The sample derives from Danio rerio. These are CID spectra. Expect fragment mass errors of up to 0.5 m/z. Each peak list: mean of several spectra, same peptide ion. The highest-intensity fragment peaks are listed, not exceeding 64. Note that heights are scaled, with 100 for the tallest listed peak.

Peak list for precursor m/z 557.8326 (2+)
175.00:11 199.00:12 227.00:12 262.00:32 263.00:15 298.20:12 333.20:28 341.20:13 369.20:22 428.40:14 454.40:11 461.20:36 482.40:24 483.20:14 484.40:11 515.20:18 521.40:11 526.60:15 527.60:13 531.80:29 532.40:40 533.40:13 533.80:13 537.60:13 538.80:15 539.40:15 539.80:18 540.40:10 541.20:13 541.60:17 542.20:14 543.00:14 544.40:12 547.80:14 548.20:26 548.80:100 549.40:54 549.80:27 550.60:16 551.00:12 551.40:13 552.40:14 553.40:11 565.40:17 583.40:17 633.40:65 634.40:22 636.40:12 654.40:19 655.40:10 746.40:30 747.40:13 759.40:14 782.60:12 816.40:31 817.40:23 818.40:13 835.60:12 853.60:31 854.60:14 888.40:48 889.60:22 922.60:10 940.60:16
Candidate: IIAALTAQASR, high
PTMs: none
Chemical formula: C48H87N15O15
Share of listed intensity explained: 54%
Cleavages seen: 9 of 10
Identified fragments:
  175.00 y1+ +R
  262.00 y2+ +S
  333.20 y3+ +A
  461.20 y4+ +Q
  532.40 y5+ +A
  633.40 y6+ +T
  746.40 y7+ +L
  888.40 y9+ +AA
  227.00 b2+ +II
  298.20 b3+ +A
  369.20 b4+ +A
  482.40 b5+ +L
  583.40 b6+ +T
  654.40 b7+ +A
  782.60 b8+ +Q
  853.60 b9+ +A
  940.60 b10+ +S
  565.40 b6-H2O+
  636.40 b7-H2O+
  922.60 b10-H2O+
  341.20 a4+
  548.80 parent-H2O++
  533.40 y5+ isotope
  634.40 y6+ isotope
  655.40 b7+ isotope
  747.40 y7+ isotope
  854.60 b9+ isotope
  889.60 y9+ isotope